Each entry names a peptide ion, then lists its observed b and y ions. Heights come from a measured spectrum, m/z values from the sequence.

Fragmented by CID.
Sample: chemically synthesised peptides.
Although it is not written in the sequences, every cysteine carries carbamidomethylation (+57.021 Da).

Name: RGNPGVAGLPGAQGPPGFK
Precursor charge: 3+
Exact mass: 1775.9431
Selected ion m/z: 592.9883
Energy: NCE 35
Mz: 176.105, rel: 1, ann: y3^2
Mz: 213.116, rel: 1, ann: b4^2
Mz: 214.130, rel: 1, ann: b2
Mz: 291.161, rel: 1, ann: b6^2
Mz: 294.181, rel: 1, ann: y2
Mz: 326.680, rel: 6, ann: b7^2
Mz: 328.173, rel: 1, ann: b3
Mz: 351.203, rel: 1, ann: y3
Mz: 355.191, rel: 16, ann: b8^2
Mz: 365.698, rel: 1, ann: y7^2
Mz: 401.216, rel: 2, ann: y8^2
Mz: 411.733, rel: 56, ann: b9^2
Mz: 425.226, rel: 1, ann: b4
Mz: 448.255, rel: 1, ann: y4
Mz: 460.259, rel: 10, ann: b10^2
Mz: 478.253, rel: 100, ann: y10^2
Mz: 482.247, rel: 2, ann: b5
Mz: 488.770, rel: 6, ann: b11^2
Mz: 524.288, rel: 19, ann: b12^2
Mz: 534.795, rel: 5, ann: y11^2
Mz: 545.308, rel: 28, ann: y5
Mz: 563.306, rel: 4, ann: y12^2
Mz: 581.315, rel: 21, ann: b6
Mz: 588.318, rel: 1, ann: b13^2
Mz: 598.825, rel: 1, ann: y13^2
Mz: 602.330, rel: 22, ann: y6
Mz: 616.828, rel: 59, ann: b14^2
Mz: 648.359, rel: 2, ann: y14^2
Mz: 652.353, rel: 3, ann: b7
Mz: 665.355, rel: 3, ann: b15^2
Mz: 676.870, rel: 2, ann: y15^2
Mz: 709.374, rel: 33, ann: b8
Mz: 713.881, rel: 3, ann: b16^2
Mz: 725.396, rel: 2, ann: y16^2
Mz: 730.388, rel: 8, ann: y7
Mz: 742.392, rel: 6, ann: b17^2
Mz: 782.418, rel: 2, ann: y17^2
Mz: 801.425, rel: 3, ann: y8
Mz: 815.926, rel: 18, ann: b18^2
Mz: 822.458, rel: 49, ann: b9
Mz: 858.447, rel: 4, ann: y9
Mz: 919.511, rel: 1, ann: b10
Mz: 955.500, rel: 57, ann: y10
Mz: 976.532, rel: 1, ann: b11
Mz: 1047.569, rel: 1, ann: b12
Mz: 1068.584, rel: 1, ann: y11
Mz: 1125.605, rel: 1, ann: y12
Mz: 1196.642, rel: 1, ann: y13
Mz: 1232.649, rel: 1, ann: b14
Mz: 1295.711, rel: 1, ann: y14

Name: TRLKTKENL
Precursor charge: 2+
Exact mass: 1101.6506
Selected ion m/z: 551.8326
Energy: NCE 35
Mz: 246.145, rel: 9, ann: y2
Mz: 252.145, rel: 1, ann: y4^2
Mz: 258.156, rel: 11, ann: b2
Mz: 364.742, rel: 15, ann: b6^2
Mz: 371.240, rel: 2, ann: b3
Mz: 375.187, rel: 3, ann: y3
Mz: 429.264, rel: 19, ann: b7^2
Mz: 486.285, rel: 100, ann: b8^2
Mz: 499.335, rel: 33, ann: b4
Mz: 501.309, rel: 7, ann: y8^2
Mz: 503.282, rel: 14, ann: y4
Mz: 600.383, rel: 5, ann: b5
Mz: 604.330, rel: 18, ann: y5
Mz: 728.478, rel: 36, ann: b6
Mz: 732.425, rel: 4, ann: y6
Mz: 845.509, rel: 12, ann: y7
Mz: 857.520, rel: 25, ann: b7
Mz: 971.563, rel: 1, ann: b8

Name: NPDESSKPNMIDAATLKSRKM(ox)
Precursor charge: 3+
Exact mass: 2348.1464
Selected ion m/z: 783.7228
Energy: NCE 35
Mz: 269.144, rel: 1, ann: y4^2
Mz: 294.148, rel: 4, ann: y2
Mz: 327.130, rel: 4, ann: b3
Mz: 333.192, rel: 3, ann: y5^2
Mz: 389.734, rel: 3, ann: y6^2
Mz: 428.196, rel: 3, ann: b8^2
Mz: 440.258, rel: 15, ann: y7^2
Mz: 450.249, rel: 8, ann: y3
Mz: 456.173, rel: 18, ann: b4
Mz: 475.776, rel: 5, ann: y8^2
Mz: 485.217, rel: 4, ann: b9^2
Mz: 511.295, rel: 37, ann: y9^2
Mz: 537.281, rel: 44, ann: y4
Mz: 543.205, rel: 11, ann: b5
Mz: 550.737, rel: 2, ann: b10^2
Mz: 568.808, rel: 7, ann: y10^2
Mz: 607.280, rel: 4, ann: b11^2
Mz: 625.350, rel: 4, ann: y11^2
Mz: 630.237, rel: 13, ann: b6
Mz: 664.793, rel: 8, ann: b12^2
Mz: 665.376, rel: 50, ann: y5
Mz: 690.871, rel: 26, ann: y12^2
Mz: 700.312, rel: 10, ann: b13^2
Mz: 735.830, rel: 17, ann: b14^2
Mz: 747.892, rel: 21, ann: y13^2
Mz: 758.332, rel: 43, ann: b7
Mz: 778.460, rel: 3, ann: y6
Mz: 786.354, rel: 3, ann: b15^2
Mz: 796.418, rel: 88, ann: y14^2
Mz: 855.384, rel: 3, ann: b8
Mz: 860.466, rel: 22, ann: y15^2
Mz: 879.508, rel: 31, ann: y7
Mz: 903.982, rel: 60, ann: y16^2
Mz: 906.943, rel: 6, ann: b17^2
Mz: 947.498, rel: 100, ann: y17^2
Mz: 950.459, rel: 20, ann: b18^2
Mz: 950.545, rel: 20, ann: y8
Mz: 969.427, rel: 3, ann: b9
Mz: 1012.019, rel: 91, ann: y18^2
Mz: 1021.582, rel: 16, ann: y9
Mz: 1028.510, rel: 15, ann: b19^2
Mz: 1069.533, rel: 26, ann: y19^2
Mz: 1092.557, rel: 10, ann: b20^2
Mz: 1100.468, rel: 5, ann: b10
Mz: 1118.059, rel: 7, ann: y20^2
Mz: 1136.609, rel: 11, ann: y10
Mz: 1213.552, rel: 3, ann: b11
Mz: 1249.693, rel: 3, ann: y11
Mz: 1328.579, rel: 14, ann: b12
Mz: 1380.734, rel: 1, ann: y12
Mz: 1399.616, rel: 2, ann: b13
Mz: 1470.653, rel: 1, ann: b14
Mz: 1571.701, rel: 1, ann: b15
Mz: 1591.829, rel: 1, ann: y14
Mz: 1684.785, rel: 1, ann: b16

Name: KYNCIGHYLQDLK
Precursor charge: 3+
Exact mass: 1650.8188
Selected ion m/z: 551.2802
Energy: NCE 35
Mz: 188.116, rel: 1, ann: y3^2
Mz: 203.608, rel: 1, ann: b3^2
Mz: 252.145, rel: 1, ann: y4^2
Mz: 260.197, rel: 22, ann: y2
Mz: 292.166, rel: 1, ann: b2
Mz: 340.165, rel: 1, ann: b5^2
Mz: 375.224, rel: 1, ann: y3
Mz: 390.219, rel: 1, ann: y6^2
Mz: 406.208, rel: 1, ann: b3
Mz: 437.205, rel: 6, ann: b7^2
Mz: 458.748, rel: 3, ann: y7^2
Mz: 487.259, rel: 2, ann: y8^2
Mz: 503.282, rel: 2, ann: y4
Mz: 518.737, rel: 5, ann: b8^2
Mz: 543.801, rel: 1, ann: y9^2
Mz: 566.239, rel: 1, ann: b4
Mz: 575.279, rel: 4, ann: b9^2
Mz: 616.366, rel: 4, ann: y5
Mz: 623.816, rel: 1, ann: y10^2
Mz: 639.308, rel: 3, ann: b10^2
Mz: 679.323, rel: 2, ann: b5
Mz: 680.838, rel: 5, ann: y11^2
Mz: 696.822, rel: 100, ann: b11^2
Mz: 736.345, rel: 2, ann: b6
Mz: 753.364, rel: 6, ann: b12^2
Mz: 762.369, rel: 28, ann: y12^2
Mz: 779.430, rel: 6, ann: y6
Mz: 873.404, rel: 2, ann: b7
Mz: 916.489, rel: 1, ann: y7
Mz: 973.510, rel: 1, ann: y8
Mz: 1036.467, rel: 1, ann: b8
Mz: 1086.594, rel: 1, ann: y9
Mz: 1149.551, rel: 1, ann: b9
Mz: 1246.625, rel: 1, ann: y10
Mz: 1277.609, rel: 1, ann: b10
Mz: 1392.636, rel: 1, ann: b11

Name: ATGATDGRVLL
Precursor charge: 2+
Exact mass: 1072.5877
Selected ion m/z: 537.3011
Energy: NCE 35
Mz: 173.092, rel: 7, ann: b2
Mz: 230.114, rel: 9, ann: b3
Mz: 245.186, rel: 7, ann: y2
Mz: 279.192, rel: 1, ann: y5^2
Mz: 301.151, rel: 30, ann: b4
Mz: 336.706, rel: 1, ann: y6^2
Mz: 344.254, rel: 4, ann: y3
Mz: 387.229, rel: 10, ann: y7^2
Mz: 402.198, rel: 21, ann: b5
Mz: 415.212, rel: 6, ann: b9^2
Mz: 451.259, rel: 9, ann: y9^2
Mz: 471.754, rel: 100, ann: b10^2
Mz: 500.355, rel: 10, ann: y4
Mz: 501.783, rel: 17, ann: y10^2
Mz: 517.225, rel: 5, ann: b6
Mz: 557.377, rel: 13, ann: y5
Mz: 574.247, rel: 3, ann: b7
Mz: 672.404, rel: 60, ann: y6
Mz: 730.348, rel: 8, ann: b8
Mz: 773.452, rel: 88, ann: y7
Mz: 829.416, rel: 22, ann: b9
Mz: 844.489, rel: 16, ann: y8
Mz: 901.510, rel: 37, ann: y9
Mz: 942.500, rel: 10, ann: b10

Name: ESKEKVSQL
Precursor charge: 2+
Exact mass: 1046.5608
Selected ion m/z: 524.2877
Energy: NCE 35
Mz: 217.082, rel: 3, ann: b2
Mz: 260.160, rel: 7, ann: y2
Mz: 345.177, rel: 2, ann: b3
Mz: 347.193, rel: 14, ann: y3
Mz: 351.195, rel: 1, ann: b6^2
Mz: 394.711, rel: 9, ann: b7^2
Mz: 416.250, rel: 29, ann: y7^2
Mz: 446.261, rel: 13, ann: y4
Mz: 458.740, rel: 42, ann: b8^2
Mz: 459.766, rel: 100, ann: y8^2
Mz: 474.219, rel: 10, ann: b4
Mz: 574.356, rel: 17, ann: y5
Mz: 602.314, rel: 4, ann: b5
Mz: 701.383, rel: 7, ann: b6
Mz: 703.398, rel: 25, ann: y6
Mz: 788.415, rel: 4, ann: b7
Mz: 831.493, rel: 3, ann: y7
Mz: 916.473, rel: 2, ann: b8
Mz: 918.525, rel: 1, ann: y8

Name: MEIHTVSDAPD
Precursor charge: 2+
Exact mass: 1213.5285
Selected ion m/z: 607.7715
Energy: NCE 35
Mz: 231.098, rel: 42, ann: y2
Mz: 261.090, rel: 1, ann: b2
Mz: 302.135, rel: 6, ann: y3
Mz: 374.174, rel: 1, ann: b3
Mz: 417.162, rel: 1, ann: y4
Mz: 477.730, rel: 1, ann: y9^2
Mz: 492.726, rel: 2, ann: b9^2
Mz: 504.194, rel: 8, ann: y5
Mz: 511.233, rel: 2, ann: b4
Mz: 541.253, rel: 10, ann: b10^2
Mz: 542.251, rel: 6, ann: y10^2
Mz: 612.281, rel: 1, ann: b5
Mz: 704.310, rel: 3, ann: y7
Mz: 711.349, rel: 12, ann: b6
Mz: 798.381, rel: 4, ann: b7
Mz: 841.369, rel: 1, ann: y8
Mz: 913.408, rel: 13, ann: b8
Mz: 954.453, rel: 3, ann: y9
Mz: 984.445, rel: 100, ann: b9
Mz: 1081.498, rel: 1, ann: b10
Mz: 1083.495, rel: 1, ann: y10

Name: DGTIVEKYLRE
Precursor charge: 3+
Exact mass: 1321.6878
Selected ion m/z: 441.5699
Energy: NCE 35
Mz: 148.060, rel: 1, ann: y1
Mz: 173.056, rel: 3, ann: b2
Mz: 209.126, rel: 1, ann: y3^2
Mz: 274.103, rel: 3, ann: b3
Mz: 290.658, rel: 7, ann: y4^2
Mz: 304.162, rel: 4, ann: y2
Mz: 354.706, rel: 14, ann: y5^2
Mz: 372.200, rel: 1, ann: b7^2
Mz: 387.187, rel: 2, ann: b4
Mz: 417.246, rel: 11, ann: y3
Mz: 453.732, rel: 1, ann: b8^2
Mz: 468.761, rel: 100, ann: y7^2
Mz: 486.256, rel: 1, ann: b5
Mz: 510.274, rel: 1, ann: b9^2
Mz: 525.303, rel: 52, ann: y8^2
Mz: 575.827, rel: 32, ann: y9^2
Mz: 580.309, rel: 15, ann: y4
Mz: 588.325, rel: 2, ann: b10^2
Mz: 604.338, rel: 17, ann: y10^2
Mz: 615.298, rel: 1, ann: b6
Mz: 708.404, rel: 2, ann: y5
Mz: 743.393, rel: 1, ann: b7
Mz: 837.446, rel: 1, ann: y6
Mz: 906.457, rel: 1, ann: b8
Mz: 936.515, rel: 1, ann: y7
Mz: 1049.599, rel: 1, ann: y8

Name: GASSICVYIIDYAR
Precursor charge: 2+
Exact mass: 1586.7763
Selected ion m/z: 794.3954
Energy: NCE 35
Mz: 246.156, rel: 7, ann: y2
Mz: 303.130, rel: 1, ann: b4
Mz: 409.219, rel: 7, ann: y3
Mz: 416.214, rel: 6, ann: b5
Mz: 457.243, rel: 1, ann: y7^2
Mz: 524.246, rel: 21, ann: y4
Mz: 576.245, rel: 5, ann: b6
Mz: 637.330, rel: 24, ann: y5
Mz: 675.313, rel: 24, ann: b7
Mz: 686.850, rel: 8, ann: y11^2
Mz: 730.366, rel: 10, ann: y12^2
Mz: 750.414, rel: 30, ann: y6
Mz: 838.376, rel: 8, ann: b8
Mz: 913.478, rel: 100, ann: y7
Mz: 951.460, rel: 9, ann: b9
Mz: 1012.546, rel: 40, ann: y8
Mz: 1064.544, rel: 12, ann: b10
Mz: 1172.577, rel: 64, ann: y9
Mz: 1179.571, rel: 5, ann: b11
Mz: 1285.661, rel: 3, ann: y10
Mz: 1342.635, rel: 2, ann: b12
Mz: 1413.672, rel: 4, ann: b13
Mz: 1459.725, rel: 1, ann: y12
Mz: 1530.762, rel: 1, ann: y13

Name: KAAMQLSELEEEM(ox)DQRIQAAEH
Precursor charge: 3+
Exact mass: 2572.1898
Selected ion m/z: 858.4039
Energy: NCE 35
Mz: 271.176, rel: 1, ann: b3
Mz: 285.119, rel: 4, ann: y2
Mz: 322.183, rel: 1, ann: b6^2
Mz: 356.156, rel: 4, ann: y3
Mz: 402.217, rel: 3, ann: b4
Mz: 427.194, rel: 9, ann: y4
Mz: 430.221, rel: 1, ann: b8^2
Mz: 476.752, rel: 15, ann: y8^2
Mz: 486.763, rel: 1, ann: b9^2
Mz: 530.276, rel: 2, ann: b5
Mz: 534.265, rel: 2, ann: y9^2
Mz: 551.284, rel: 1, ann: b10^2
Mz: 555.252, rel: 4, ann: y5
Mz: 607.783, rel: 3, ann: y10^2
Mz: 643.360, rel: 11, ann: b6
Mz: 668.336, rel: 7, ann: y6
Mz: 672.304, rel: 7, ann: y11^2
Mz: 680.327, rel: 2, ann: b12^2
Mz: 730.392, rel: 4, ann: b7
Mz: 736.825, rel: 7, ann: y12^2
Mz: 801.347, rel: 7, ann: y13^2
Mz: 811.358, rel: 5, ann: b14^2
Mz: 824.437, rel: 5, ann: y7
Mz: 875.387, rel: 8, ann: b15^2
Mz: 922.410, rel: 5, ann: y15^2
Mz: 952.496, rel: 8, ann: y8
Mz: 953.438, rel: 13, ann: b16^2
Mz: 965.926, rel: 29, ann: y16^2
Mz: 972.518, rel: 5, ann: b9
Mz: 1009.980, rel: 10, ann: b17^2
Mz: 1022.468, rel: 24, ann: y17^2
Mz: 1067.523, rel: 3, ann: y9
Mz: 1074.009, rel: 10, ann: b18^2
Mz: 1086.497, rel: 12, ann: y18^2
Mz: 1101.561, rel: 10, ann: b10
Mz: 1109.528, rel: 17, ann: b19^2
Mz: 1145.046, rel: 39, ann: b20^2
Mz: 1152.018, rel: 16, ann: y19^2
Mz: 1187.536, rel: 28, ann: y20^2
Mz: 1209.567, rel: 100, ann: b21^2
Mz: 1214.558, rel: 5, ann: y10
Mz: 1223.055, rel: 24, ann: y21^2
Mz: 1230.604, rel: 6, ann: b11
Mz: 1343.601, rel: 1, ann: y11
Mz: 1359.646, rel: 5, ann: b12
Mz: 1472.643, rel: 1, ann: y12
Mz: 1506.682, rel: 1, ann: b13
Mz: 1601.686, rel: 1, ann: y13
Mz: 1621.708, rel: 8, ann: b14
Mz: 1714.770, rel: 1, ann: y14
Mz: 1749.767, rel: 1, ann: b15
Mz: 1905.868, rel: 1, ann: b16
Mz: 1930.845, rel: 1, ann: y16

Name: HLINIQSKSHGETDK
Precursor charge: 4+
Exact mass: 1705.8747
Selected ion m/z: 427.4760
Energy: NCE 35
Mz: 126.079, rel: 1, ann: b2^2
Mz: 147.113, rel: 6, ann: y1
Mz: 182.097, rel: 1, ann: y3^2
Mz: 182.621, rel: 1, ann: b3^2
Mz: 229.442, rel: 1, ann: y6^3
Mz: 239.642, rel: 2, ann: b4^2
Mz: 246.619, rel: 1, ann: y4^2
Mz: 251.150, rel: 15, ann: b2
Mz: 258.452, rel: 1, ann: y7^3
Mz: 262.140, rel: 1, ann: y2
Mz: 275.129, rel: 1, ann: y5^2
Mz: 296.184, rel: 8, ann: b5^2
Mz: 301.151, rel: 1, ann: y8^3
Mz: 312.187, rel: 1, ann: b8^3
Mz: 330.161, rel: 3, ann: y9^3
Mz: 341.198, rel: 2, ann: b9^3
Mz: 343.659, rel: 1, ann: y6^2
Mz: 360.214, rel: 2, ann: b6^2
Mz: 363.187, rel: 7, ann: y3
Mz: 364.234, rel: 7, ann: b3
Mz: 372.848, rel: 5, ann: y10^3
Mz: 387.175, rel: 18, ann: y7^2
Mz: 403.730, rel: 2, ann: b7^2
Mz: 405.891, rel: 5, ann: b11^3
Mz: 410.542, rel: 20, ann: y11^3
Mz: 448.905, rel: 10, ann: b12^3
Mz: 451.222, rel: 5, ann: y8^2
Mz: 467.777, rel: 1, ann: b8^2
Mz: 478.277, rel: 71, ann: b4
Mz: 482.588, rel: 3, ann: b13^3
Mz: 486.251, rel: 38, ann: y13^3
Mz: 492.230, rel: 3, ann: y4
Mz: 494.738, rel: 62, ann: y9^2
Mz: 511.293, rel: 3, ann: b9^2
Mz: 520.930, rel: 100, ann: b14^3
Mz: 523.946, rel: 21, ann: y14^3
Mz: 549.251, rel: 33, ann: y5
Mz: 558.768, rel: 31, ann: y10^2
Mz: 579.823, rel: 4, ann: b10^2
Mz: 591.361, rel: 18, ann: b5
Mz: 608.333, rel: 5, ann: b11^2
Mz: 615.310, rel: 10, ann: y11^2
Mz: 672.331, rel: 10, ann: y12^2
Mz: 686.310, rel: 2, ann: y6
Mz: 719.420, rel: 2, ann: b6
Mz: 723.378, rel: 1, ann: b13^2
Mz: 728.873, rel: 1, ann: y13^2
Mz: 773.342, rel: 6, ann: y7
Mz: 806.452, rel: 1, ann: b7
Mz: 901.437, rel: 1, ann: y8
Mz: 934.547, rel: 1, ann: b8
Mz: 988.469, rel: 1, ann: y9
Mz: 1021.579, rel: 1, ann: b9
Mz: 1116.528, rel: 1, ann: y10

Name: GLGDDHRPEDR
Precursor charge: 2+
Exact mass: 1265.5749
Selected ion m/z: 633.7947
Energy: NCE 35
Mz: 228.134, rel: 1, ann: b3
Mz: 290.146, rel: 12, ann: y2
Mz: 298.127, rel: 1, ann: b6^2
Mz: 336.675, rel: 1, ann: y5^2
Mz: 343.161, rel: 1, ann: b4
Mz: 376.178, rel: 1, ann: b7^2
Mz: 405.204, rel: 100, ann: y6^2
Mz: 419.188, rel: 1, ann: y3
Mz: 458.188, rel: 3, ann: b5
Mz: 462.718, rel: 17, ann: y7^2
Mz: 489.225, rel: 1, ann: b9^2
Mz: 516.241, rel: 11, ann: y4
Mz: 520.231, rel: 5, ann: y8^2
Mz: 546.739, rel: 1, ann: b10^2
Mz: 548.742, rel: 2, ann: y9^2
Mz: 595.247, rel: 3, ann: b6
Mz: 605.284, rel: 1, ann: y10^2
Mz: 672.342, rel: 1, ann: y5
Mz: 751.348, rel: 6, ann: b7
Mz: 809.401, rel: 3, ann: y6
Mz: 848.401, rel: 1, ann: b8
Mz: 924.428, rel: 1, ann: y7
Mz: 977.444, rel: 11, ann: b9
Mz: 1039.455, rel: 1, ann: y8
Mz: 1092.470, rel: 18, ann: b10
Mz: 1096.477, rel: 1, ann: y9